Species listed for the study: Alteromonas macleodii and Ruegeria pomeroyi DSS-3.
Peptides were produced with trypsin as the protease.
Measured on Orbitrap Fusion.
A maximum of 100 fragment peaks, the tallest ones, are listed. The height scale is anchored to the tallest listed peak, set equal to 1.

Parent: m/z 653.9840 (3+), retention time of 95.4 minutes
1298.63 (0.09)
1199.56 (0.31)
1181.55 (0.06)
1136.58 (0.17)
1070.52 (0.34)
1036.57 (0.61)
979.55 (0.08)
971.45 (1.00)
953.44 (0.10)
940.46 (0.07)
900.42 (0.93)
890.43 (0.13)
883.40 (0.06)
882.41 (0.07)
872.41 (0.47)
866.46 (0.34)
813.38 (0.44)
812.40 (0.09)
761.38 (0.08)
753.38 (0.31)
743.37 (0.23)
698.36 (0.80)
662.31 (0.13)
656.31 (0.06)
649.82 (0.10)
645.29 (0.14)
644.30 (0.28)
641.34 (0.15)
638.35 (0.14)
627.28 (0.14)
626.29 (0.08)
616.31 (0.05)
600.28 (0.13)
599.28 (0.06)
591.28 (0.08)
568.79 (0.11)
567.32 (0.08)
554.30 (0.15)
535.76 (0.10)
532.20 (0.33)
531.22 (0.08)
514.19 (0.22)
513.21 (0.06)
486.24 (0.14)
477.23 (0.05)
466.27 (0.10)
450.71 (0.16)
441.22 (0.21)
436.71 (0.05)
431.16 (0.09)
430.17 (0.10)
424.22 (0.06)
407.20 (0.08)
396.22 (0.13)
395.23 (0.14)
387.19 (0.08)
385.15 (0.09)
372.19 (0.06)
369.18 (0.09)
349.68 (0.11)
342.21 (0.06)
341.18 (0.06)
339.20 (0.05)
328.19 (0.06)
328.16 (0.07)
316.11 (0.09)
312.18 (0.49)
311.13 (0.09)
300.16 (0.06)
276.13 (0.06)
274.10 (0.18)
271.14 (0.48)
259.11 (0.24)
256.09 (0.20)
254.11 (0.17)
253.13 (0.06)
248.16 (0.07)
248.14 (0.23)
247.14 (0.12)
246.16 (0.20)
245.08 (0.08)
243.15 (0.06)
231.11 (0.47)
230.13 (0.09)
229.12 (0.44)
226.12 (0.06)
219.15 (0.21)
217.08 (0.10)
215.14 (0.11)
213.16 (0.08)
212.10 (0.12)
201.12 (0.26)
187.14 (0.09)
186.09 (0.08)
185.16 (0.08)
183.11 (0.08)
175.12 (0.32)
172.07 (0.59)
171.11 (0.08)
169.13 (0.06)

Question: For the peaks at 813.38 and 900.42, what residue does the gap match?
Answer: The residue matching the gap of 87.04 is serine (S), residue mass 87.03.

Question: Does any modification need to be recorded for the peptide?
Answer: No.

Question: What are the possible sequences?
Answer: QFGDTLVEVASDGSIEHR, probability 99%

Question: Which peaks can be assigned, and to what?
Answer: {"171.11": "internal VA", "175.12": "y1", "183.11": "internal SI-18", "185.16": "internal LV-28", "187.14": "internal TL-28", "201.12": "internal SI", "213.16": "internal LV", "215.14": "internal TL", "217.08": "internal DT", "229.12": "internal VE", "248.14": "a2", "256.09": "internal GDT-18", "259.11": "b2-17", "274.10": "internal GDT", "276.13": "b2", "300.16": "internal EVA", "312.18": "y2", "328.19": "internal VEV", "349.68": "y6^2", "387.19": "internal GDTL", "407.20": "y7^2", "430.17": "b4-18", "431.16": "b4-17", "441.22": "y3", "450.71": "y8^2", "477.23": "y9-18^2", "531.22": "b5-18", "532.20": "b5-17", "535.76": "y10^2", "554.30": "y4", "591.28": "y11-18^2", "600.28": "y11^2", "641.34": "y5", "644.30": "b6-18", "649.82": "y12^2", "662.31": "b6", "698.36": "y6", "743.37": "b7-18", "761.38": "b7", "813.38": "y7", "872.41": "b8-18", "882.41": "y8-18", "890.43": "b8", "900.42": "y8", "953.44": "y9-18", "971.45": "y9", "1070.52": "y10", "1181.55": "y11-18", "1199.56": "y11", "1298.63": "y12"}
Probably co-isolated: VFLDEAFPVQGVSHADAR (3+), giving y2 246.16, b2 247.14, y6 656.31, y8 812.40, y9 940.46, y11 1136.58